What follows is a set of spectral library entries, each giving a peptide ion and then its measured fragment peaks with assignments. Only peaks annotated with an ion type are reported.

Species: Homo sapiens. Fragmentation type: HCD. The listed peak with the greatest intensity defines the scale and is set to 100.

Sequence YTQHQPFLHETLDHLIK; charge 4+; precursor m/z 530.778
129.102 (100) y1-H2O, 110.071 (33) H immonium, 136.075 (22) Y immonium, 513.202 (16) b4-NH3, 147.112 (15) y1
553.305 (11) y9(2+), 260.196 (10) y2, 839.491 (10) y7, 130.086 (10) y1-NH3, 731.903 (9) y12(2+)
510.339 (9) y4, 968.539 (8) y8, 367.170 (7) int TQH, 120.081 (6) F immonium, 787.425 (6) y13-NH3(2+)
443.192 (5) b7-NH3(2+), 653.009 (5) y16(3+), 369.206 (4) y9(3+), 1105.588 (4) y9, 1462.791 (3) y12
Chance of being right: 99%

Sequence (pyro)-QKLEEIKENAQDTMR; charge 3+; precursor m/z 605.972
240.135 (100) b2, 650.296 (75) y5, 546.761 (74) y9(2+), 732.347 (69) y12(2+), 522.237 (68) y4
788.890 (67) y13(2+), 964.418 (65) y8, 353.220 (61) b3, 835.374 (58) y7, 407.209 (53) y3
600.298 (52) precursor-NH3(3+), 603.304 (51) y10(2+), 721.333 (46) y6, 335.209 (45) b3-H2O, 723.840 (38) y12-NH3(2+)
175.120 (37) y1, 222.125 (36) b2-H2O, 667.824 (35) y11(2+), 659.318 (32) y11-NH3(2+), 482.262 (30) b4
372.179 (28) int LEE, 723.339 (27) y12-H2O(2+), 658.820 (27) y11-H2O(2+), 1092.516 (27) y9, 243.135 (26) int LE
611.307 (25) b5, 724.398 (24) b6, 215.141 (21) int LE-CO, 464.251 (20) b4-H2O, 633.268 (18) y5-NH3
599.968 (17) precursor-H2O(3+), 231.098 (17) int EE-CO, 594.293 (15) y10-H2O(2+), 259.093 (15) int EE, 593.294 (13) b5-H2O
538.252 (13) y9-NH3(2+), 325.225 (12) a3, 575.294 (11) b10-NH3(2+)
Chance of being right: 99%

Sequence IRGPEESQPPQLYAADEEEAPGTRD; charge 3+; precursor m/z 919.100
897.445 (100) b8, 545.267 (72) y5, 136.076 (47) Y immonium, 869.448 (32) a8, 616.304 (29) y6
323.172 (28) int QPP, 102.056 (27) E immonium, 1189.497 (26) y11, 745.344 (21) y7, 159.076 (19) int GT
930.423 (19) y17(2+) 13C, 874.394 (18) y8, 1118.467 (17) y10, 1423.604 (17) y13, 1003.434 (15) y9
929.920 (10) y17(2+), 1219.595 (9) b11, 101.072 (9) Q immonium, 769.379 (8) b7, 436.257 (8) int PPQL
216.098 (8) y4-NH3(2+), 226.119 (7) int QP, 879.423 (7) b8-H2O, 131.082 (7) int GT-CO, 682.356 (7) b6
201.087 (6) int EA, 751.370 (6) b7-H2O, 253.166 (6) b2-NH3, 217.082 (6) int ES, 880.413 (6) b8-NH3
1260.525 (6) y12, 448.218 (6) y4, 112.087 (6) R-NH3 immonium, 199.072 (6) int ES-H2O, 270.191 (6) b2
528.248 (5) y5-NH3
Chance of being right: 99%

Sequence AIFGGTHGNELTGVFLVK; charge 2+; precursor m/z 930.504
120.081 (100) F immonium, 838.443 (88) y16(2+), 246.181 (85) y2, 1354.675 (85) b14, 506.334 (77) y4
1176.661 (77) y11, 1255.608 (65) b13, 147.113 (64) y1, 619.302 (59) b13-H2O(2+), 1501.741 (57) b15
657.363 (55) y12(2+), 359.265 (50) y3, 1313.719 (43) y12, 628.307 (43) b13(2+), 1097.538 (41) b11
129.102 (41) y1-H2O, 677.840 (40) b14(2+), 984.452 (37) b10, 764.909 (36) y15(2+), 157.134 (34) a2
1614.833 (34) b16, 684.347 (33) b7, 130.086 (33) y1-NH3, 921.500 (31) precursor-H2O(2+), 763.474 (27) y7
185.128 (25) b2, 662.422 (24) y6, 261.160 (24) int IF, 656.349 (22) a7, 751.375 (21) b15(2+)
876.555 (19) y8, 736.400 (17) y14(2+), 1119.639 (17) y10, 1529.810 (17) y15 13C, 666.338 (17) b7-H2O
1528.806 (17) y15, 855.409 (16) b9, 1326.673 (16) a14, 741.366 (16) b8, 1713.896 (15) b17
1198.587 (15) b12, 1180.574 (14) b12-H2O, 1237.602 (14) b13-H2O, 707.891 (13) y13(2+), 228.170 (13) y2-H2O
110.072 (13) H immonium, 829.436 (12) y16-H2O(2+), 669.333 (12) b14-NH3(2+)
Chance of being right: 99%